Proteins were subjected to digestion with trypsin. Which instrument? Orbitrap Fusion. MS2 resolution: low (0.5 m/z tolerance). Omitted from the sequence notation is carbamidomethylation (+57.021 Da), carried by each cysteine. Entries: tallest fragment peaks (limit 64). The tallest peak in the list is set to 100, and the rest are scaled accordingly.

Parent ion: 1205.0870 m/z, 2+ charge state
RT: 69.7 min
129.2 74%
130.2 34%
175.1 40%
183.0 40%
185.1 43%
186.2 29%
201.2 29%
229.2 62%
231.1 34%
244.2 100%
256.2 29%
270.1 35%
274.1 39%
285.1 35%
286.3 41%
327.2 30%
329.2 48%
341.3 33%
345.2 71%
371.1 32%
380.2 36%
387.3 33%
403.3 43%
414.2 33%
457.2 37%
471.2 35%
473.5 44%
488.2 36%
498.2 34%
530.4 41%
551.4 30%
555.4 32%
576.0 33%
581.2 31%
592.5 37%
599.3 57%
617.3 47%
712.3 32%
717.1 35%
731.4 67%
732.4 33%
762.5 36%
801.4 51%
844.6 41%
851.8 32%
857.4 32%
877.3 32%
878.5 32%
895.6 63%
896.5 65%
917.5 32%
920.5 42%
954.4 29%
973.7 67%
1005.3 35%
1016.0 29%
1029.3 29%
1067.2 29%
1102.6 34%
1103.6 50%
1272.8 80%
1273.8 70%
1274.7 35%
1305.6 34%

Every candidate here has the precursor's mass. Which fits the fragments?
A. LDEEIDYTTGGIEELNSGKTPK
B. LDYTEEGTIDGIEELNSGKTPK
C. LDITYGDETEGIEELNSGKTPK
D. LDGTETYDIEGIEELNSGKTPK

Chosen: D (LDGTETYDIEGIEELNSGKTPK).

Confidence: 99%
Fragment ions: 244.2 (y2) | 1272.8 (y12) | 129.2 (y1-H2O) | 345.2 (y3) | 1273.8 (y12 isotope) | 731.4 (y7) | 973.7 (y9) | 895.6 (b8) | 229.2 (b2) | 617.3 (b6 or y6) | 473.5 (y4) | 286.3 (b3) | 844.6 (y8) | 530.4 (y5) | 1102.6 (y10) | 387.3 (b4) | 732.4 (y7 isotope) | 877.3 (b8-H2O) | 327.2 (y3-H2O) | 201.2 (a2)